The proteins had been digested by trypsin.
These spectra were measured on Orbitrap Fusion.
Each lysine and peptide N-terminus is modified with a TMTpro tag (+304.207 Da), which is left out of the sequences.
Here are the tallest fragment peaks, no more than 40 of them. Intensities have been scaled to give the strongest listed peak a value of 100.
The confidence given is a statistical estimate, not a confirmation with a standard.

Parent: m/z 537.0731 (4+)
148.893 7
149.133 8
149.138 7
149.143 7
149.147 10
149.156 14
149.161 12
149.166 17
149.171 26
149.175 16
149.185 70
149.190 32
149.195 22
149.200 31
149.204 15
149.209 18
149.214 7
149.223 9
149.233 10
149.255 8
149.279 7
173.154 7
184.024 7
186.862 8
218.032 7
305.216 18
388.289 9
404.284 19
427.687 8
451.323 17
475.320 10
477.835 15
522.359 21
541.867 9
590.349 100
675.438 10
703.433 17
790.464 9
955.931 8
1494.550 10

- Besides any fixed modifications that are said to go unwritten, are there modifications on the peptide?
  No reportable modification.

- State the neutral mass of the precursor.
  The value is 2144.263 Da, the product of (m/z − 1.00728) and 4.

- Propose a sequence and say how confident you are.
  VADISGDTQKAK
Conf.: firm, 99%
Competing matches: none

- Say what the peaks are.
  451.32 y(1)+ | 522.36 y(2)+ | 477.84 y(3)++ | 541.87 y(4)++ | 404.28 b(1)+ | 475.32 b(2)+ | 590.35 b(3)+ | 703.43 b(4)+ | 790.46 b(5)+ | 675.44 a(4)+ | 305.22 cleaved tag

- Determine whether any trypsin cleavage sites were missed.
  1 missed, following K10.

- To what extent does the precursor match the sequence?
  With a calculated m/z of 537.0728, the error comes to +0.5 ppm.